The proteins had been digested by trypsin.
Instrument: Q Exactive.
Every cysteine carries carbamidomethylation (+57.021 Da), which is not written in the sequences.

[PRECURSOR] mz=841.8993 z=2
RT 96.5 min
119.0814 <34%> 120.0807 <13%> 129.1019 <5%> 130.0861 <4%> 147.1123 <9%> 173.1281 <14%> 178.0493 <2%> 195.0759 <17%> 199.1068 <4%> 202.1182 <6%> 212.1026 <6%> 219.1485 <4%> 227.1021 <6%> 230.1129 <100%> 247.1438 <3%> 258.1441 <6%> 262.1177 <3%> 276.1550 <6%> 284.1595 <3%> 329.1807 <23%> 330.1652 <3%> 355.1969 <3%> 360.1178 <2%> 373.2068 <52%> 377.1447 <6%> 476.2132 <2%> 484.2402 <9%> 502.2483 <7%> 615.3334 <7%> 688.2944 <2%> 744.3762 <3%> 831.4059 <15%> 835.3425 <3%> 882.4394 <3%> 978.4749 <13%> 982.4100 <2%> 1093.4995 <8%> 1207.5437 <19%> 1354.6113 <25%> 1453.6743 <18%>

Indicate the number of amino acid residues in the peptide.
Length: 14 residues.

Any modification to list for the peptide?
No, none to report.

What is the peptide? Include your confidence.
1) TQVFNDFSELEPEK (0.99)

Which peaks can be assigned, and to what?
y1 at 147.1123, y2 at 276.1550, y3 at 373.2068, y4 at 502.2483, y5 at 615.3334, y6 at 744.3762, y7 at 831.4059, y8 at 978.4749, y9 at 1093.4995, y10 at 1207.5437, y11 at 1354.6113, y12 at 1453.6743, b2 at 230.1129, b3 at 329.1807, y1-H2O at 129.1019, y1-NH3 at 130.0861, y2-H2O at 258.1441, y3-H2O at 355.1969, y4-H2O at 484.2402, b2-H2O at 212.1026, b6-NH3 at 688.2944, a2 at 202.1182, int(EP-CO) at 199.1068, int(VF-CO) at 219.1485, int(EP) at 227.1021, int(VF) at 247.1438, int(FN) at 262.1177, int(SEL) at 330.1652, int(FND) at 377.1447, int(VFND) at 476.2132, F immonium at 120.0807